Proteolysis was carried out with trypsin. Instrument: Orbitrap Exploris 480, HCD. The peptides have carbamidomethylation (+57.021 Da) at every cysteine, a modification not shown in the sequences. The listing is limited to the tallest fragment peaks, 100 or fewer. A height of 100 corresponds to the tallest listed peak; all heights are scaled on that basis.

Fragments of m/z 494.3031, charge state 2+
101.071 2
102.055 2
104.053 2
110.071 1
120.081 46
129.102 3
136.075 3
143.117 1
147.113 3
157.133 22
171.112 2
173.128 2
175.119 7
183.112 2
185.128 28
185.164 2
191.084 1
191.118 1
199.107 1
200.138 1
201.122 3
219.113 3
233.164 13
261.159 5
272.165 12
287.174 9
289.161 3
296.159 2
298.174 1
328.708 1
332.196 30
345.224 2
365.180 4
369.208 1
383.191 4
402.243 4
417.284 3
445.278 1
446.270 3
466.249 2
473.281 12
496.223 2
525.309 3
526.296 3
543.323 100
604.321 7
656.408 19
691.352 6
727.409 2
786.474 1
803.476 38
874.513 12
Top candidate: LAFLPTVAR - very strong
Modified residues: none
Bond coverage: 7 of 8
Order taken from the database: V7-A8
Fragment annotation:
120.081 → immonium F
143.117 → internal VA-CO
157.133 → a2
171.112 → internal VA
173.128 → internal TV-CO
175.119 → y1
183.112 → internal TV-H2O
185.128 → b2
191.118 → internal AF-CO
199.107 → internal PT
201.122 → internal TV
219.113 → internal AF
233.164 → internal FL-CO
261.159 → internal FL
272.165 → y5++
298.174 → internal PTV
328.708 → y6++
332.196 → b3
345.224 → y3
402.243 → y7++
417.284 → a4
445.278 → b4
446.270 → y4
525.309 → y5-H2O
526.296 → y5-NH3
543.323 → y5
656.408 → y6
803.476 → y7
874.513 → y8